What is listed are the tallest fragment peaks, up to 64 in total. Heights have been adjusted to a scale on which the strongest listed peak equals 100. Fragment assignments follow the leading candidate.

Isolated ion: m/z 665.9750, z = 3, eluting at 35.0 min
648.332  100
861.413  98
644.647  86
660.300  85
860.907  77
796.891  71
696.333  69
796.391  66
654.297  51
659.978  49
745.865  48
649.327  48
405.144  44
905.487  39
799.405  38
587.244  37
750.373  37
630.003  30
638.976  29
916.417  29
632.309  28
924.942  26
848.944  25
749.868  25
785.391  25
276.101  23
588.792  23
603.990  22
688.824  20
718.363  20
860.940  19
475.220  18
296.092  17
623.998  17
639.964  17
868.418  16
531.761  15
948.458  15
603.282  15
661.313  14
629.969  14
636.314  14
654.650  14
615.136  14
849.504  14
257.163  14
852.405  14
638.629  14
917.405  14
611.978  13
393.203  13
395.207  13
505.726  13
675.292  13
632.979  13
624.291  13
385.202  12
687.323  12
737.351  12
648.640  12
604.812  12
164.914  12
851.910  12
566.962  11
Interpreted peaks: 257.163 y2-H2O; 276.101 b2; 393.203 y6++; 405.144 b3; 587.244 b5-H2O; 588.792 y9++; 632.309 y10++; 644.647 p-CH4SO+++; 648.332 y5; 659.978 p-H2O+++; 660.300 p-NH3+++; 687.323 y11-H2O++; 696.333 y11++; 737.351 y12-NH3++; 745.865 y12++; 785.391 y6; 796.391 y13++; 796.891 y13++ M+1; 851.910 y14-H2O++; 852.405 y14-NH3++; 860.907 y14++; 861.413 y14++ M+1; 916.417 b8-NH3; 924.942 y15++; 948.458 y7
Rank 1: M[Oxidation]QETVQSIN[Deamidated]YHPFEQK, 0.75; else M[Oxidation]QETVQ[Deamidated]SINYHPFEQK, 0.20
The doubt is over which residue is modified.
Taxon: Bos taurus | Observed mass: 1994.903 Da

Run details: Material from Bos taurus was analysed. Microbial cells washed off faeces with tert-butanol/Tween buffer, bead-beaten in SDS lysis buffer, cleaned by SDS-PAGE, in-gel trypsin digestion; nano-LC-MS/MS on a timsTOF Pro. Sample details: material: feces; setting: rewilded free-ranging herd, forest and coastal foraging; extract: microbial cell protein, in-gel tryptic digest. Protein cleavage by trypsin. Mass spectrometer used: timsTOF Pro.